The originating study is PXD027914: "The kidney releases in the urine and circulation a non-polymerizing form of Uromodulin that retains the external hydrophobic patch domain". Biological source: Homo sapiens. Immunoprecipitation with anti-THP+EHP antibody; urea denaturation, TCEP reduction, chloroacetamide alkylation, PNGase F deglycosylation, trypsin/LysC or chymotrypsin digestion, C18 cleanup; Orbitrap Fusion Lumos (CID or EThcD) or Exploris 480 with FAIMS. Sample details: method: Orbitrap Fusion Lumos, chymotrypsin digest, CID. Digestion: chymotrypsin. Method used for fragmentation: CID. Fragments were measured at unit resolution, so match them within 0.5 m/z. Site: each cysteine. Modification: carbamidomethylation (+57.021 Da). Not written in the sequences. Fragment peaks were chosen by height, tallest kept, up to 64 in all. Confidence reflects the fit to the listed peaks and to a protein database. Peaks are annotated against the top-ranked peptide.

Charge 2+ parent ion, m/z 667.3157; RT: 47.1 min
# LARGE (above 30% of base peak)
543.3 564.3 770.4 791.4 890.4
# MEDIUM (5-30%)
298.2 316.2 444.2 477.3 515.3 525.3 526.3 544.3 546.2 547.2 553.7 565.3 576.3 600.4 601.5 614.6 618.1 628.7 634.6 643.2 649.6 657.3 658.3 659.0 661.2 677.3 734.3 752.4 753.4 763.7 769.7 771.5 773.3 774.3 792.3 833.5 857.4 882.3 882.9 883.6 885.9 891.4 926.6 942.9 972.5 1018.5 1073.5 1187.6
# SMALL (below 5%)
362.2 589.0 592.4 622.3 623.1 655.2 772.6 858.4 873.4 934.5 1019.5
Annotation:
* 298.2 = b3-H2O
* 316.2 = b3
* 362.2 = y3
* 444.2 = b4
* 477.3 = y4
* 515.3 = a5
* 525.3 = b5-H2O
* 543.3 = b5
* 544.3 = b5 M+1
* 546.2 = y5-H2O
* 547.2 = y5-NH3
* 564.3 = y5
* 565.3 = y5 M+1
* 600.4 = b6
* 657.3 = b7
* 658.3 = parent-H2O++
* 677.3 = y6
* 734.3 = y7
* 752.4 = b8-H2O
* 770.4 = b8
* 771.5 = b8 M+1
* 773.3 = y8-H2O
* 774.3 = y8-NH3
* 791.4 = y8
* 792.3 = y8 M+1
* 857.4 = b9
* 858.4 = b9 M+1
* 873.4 = y9-NH3
* 890.4 = y9
* 891.4 = y9 M+1
* 972.5 = b10
* 1018.5 = y10
* 1019.5 = y10 M+1
* 1073.5 = b11
* 1187.6 = b12
Leading candidate: DTVQVGGISDTNQ
Assignment confidence: very high
Mass error: +0.8 ppm
Bonds covered: 10 of 12